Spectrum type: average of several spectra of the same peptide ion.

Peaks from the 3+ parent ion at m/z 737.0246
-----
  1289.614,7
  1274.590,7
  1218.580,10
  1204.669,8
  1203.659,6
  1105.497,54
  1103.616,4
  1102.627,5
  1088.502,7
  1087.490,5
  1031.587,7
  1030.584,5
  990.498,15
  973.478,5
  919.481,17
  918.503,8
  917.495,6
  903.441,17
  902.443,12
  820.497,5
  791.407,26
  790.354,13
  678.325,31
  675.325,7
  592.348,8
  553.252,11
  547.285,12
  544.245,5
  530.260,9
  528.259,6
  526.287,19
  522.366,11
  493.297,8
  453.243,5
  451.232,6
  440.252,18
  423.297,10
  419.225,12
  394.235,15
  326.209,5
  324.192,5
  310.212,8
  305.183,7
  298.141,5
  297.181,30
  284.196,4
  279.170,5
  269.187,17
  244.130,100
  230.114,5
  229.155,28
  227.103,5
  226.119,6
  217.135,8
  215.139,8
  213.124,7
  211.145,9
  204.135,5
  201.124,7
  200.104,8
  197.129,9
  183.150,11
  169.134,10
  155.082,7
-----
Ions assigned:
- 204.135: y2
- 305.183: y3
- 419.225: y4
- 528.259: b4
- 530.260: y5-NH3
- 544.245: b9-H2O^2
- 547.285: y5
- 553.252: b9^2
- 675.325: b5
- 678.325: y6
- 790.354: b6
- 791.407: y7
- 902.443: y8-H2O
- 903.441: b7
- 1087.490: b9-H2O
- 1105.497: b9
- 1218.580: b10
- 1289.614: b11
Call: LNYHFDISDIAQ(deam)LMQNTGK
Chance of being right: 99%
Competing matches: none close
Mods: deamidation on Q12 | Calculated mass: 2208.0521 Da | Share of listed intensity explained: 33% | Cleavages seen: 13 of 18 | Source protein: Protein YiiM (yiiM, P32157) | Protein positions: 123-141 | Organism: Escherichia coli | Order not fixed by the main ion series: L1-H4, S8-D9, G18-K19

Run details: Source organism: Escherichia coli. Acquired with HCD fragmentation.